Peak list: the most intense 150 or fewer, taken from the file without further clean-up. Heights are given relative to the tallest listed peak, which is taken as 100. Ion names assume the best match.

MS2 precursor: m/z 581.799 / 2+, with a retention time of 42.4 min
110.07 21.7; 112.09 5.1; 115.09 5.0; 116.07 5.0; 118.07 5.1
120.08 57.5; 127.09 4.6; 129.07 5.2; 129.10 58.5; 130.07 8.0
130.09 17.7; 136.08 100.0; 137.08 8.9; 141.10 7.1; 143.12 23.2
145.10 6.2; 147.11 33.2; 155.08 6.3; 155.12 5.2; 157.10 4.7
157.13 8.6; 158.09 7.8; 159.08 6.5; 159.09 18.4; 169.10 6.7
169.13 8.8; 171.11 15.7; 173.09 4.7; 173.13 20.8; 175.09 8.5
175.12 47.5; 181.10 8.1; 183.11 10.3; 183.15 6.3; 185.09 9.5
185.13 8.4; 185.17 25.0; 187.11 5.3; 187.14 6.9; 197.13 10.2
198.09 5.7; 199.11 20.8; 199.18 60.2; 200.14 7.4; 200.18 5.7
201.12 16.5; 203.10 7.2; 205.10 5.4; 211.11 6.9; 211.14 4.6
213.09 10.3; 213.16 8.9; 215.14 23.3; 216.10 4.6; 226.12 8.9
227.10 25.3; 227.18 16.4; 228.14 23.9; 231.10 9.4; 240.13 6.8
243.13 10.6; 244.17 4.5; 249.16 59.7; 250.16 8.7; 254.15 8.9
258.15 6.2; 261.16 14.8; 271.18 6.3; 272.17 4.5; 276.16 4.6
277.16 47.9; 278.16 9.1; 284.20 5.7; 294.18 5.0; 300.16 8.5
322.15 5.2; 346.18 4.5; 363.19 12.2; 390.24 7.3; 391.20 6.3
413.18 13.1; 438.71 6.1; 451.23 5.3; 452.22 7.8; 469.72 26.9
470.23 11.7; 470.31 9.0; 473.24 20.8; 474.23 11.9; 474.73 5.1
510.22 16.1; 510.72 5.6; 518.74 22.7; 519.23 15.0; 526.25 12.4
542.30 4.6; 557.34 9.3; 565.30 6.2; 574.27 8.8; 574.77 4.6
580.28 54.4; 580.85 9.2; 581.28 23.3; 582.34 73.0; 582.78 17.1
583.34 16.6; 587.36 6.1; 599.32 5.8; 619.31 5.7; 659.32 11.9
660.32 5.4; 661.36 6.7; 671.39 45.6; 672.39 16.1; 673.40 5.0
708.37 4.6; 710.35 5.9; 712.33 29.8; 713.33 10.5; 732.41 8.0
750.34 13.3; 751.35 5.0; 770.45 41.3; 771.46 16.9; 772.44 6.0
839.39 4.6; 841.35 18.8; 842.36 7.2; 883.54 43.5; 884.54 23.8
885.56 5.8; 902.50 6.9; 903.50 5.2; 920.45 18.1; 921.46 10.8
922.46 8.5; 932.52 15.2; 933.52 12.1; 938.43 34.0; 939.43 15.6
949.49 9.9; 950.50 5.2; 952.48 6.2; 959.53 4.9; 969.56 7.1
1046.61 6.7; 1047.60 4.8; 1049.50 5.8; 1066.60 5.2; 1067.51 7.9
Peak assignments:
147.11,y1+ +K
261.16,y2+ +N
473.24,y4+ +PD
659.32,y5+ +W
1049.50,y8+ +NYI
228.14,b2+ +LN
391.20,b3+ +Y
129.10,y1-H2O+
130.09,y1-NH3+
211.11,b2-NH3+
200.14,a2+
136.08,Y immonium
159.09,W immonium
137.08,Y immonium isotope
660.32,y5+ isotope
Putative peptide: LNYIWPDNK, probability 99%
Elemental formula: C55H79N13O15; Monoisotopic mass: 1161.5819 Da; Cleavages seen: 7 of 8; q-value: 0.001; Precursor neutral mass: 1161.583 Da
Likely interfering peptide: LEGIMTDIDR (2+), giving y1+ 175.12, b2+ 243.13, b3+ 300.16, y5+ 619.31, y6+ 750.34, y8+ 920.45

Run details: enzyme=trypsin. Precursors were fragmented using HCD.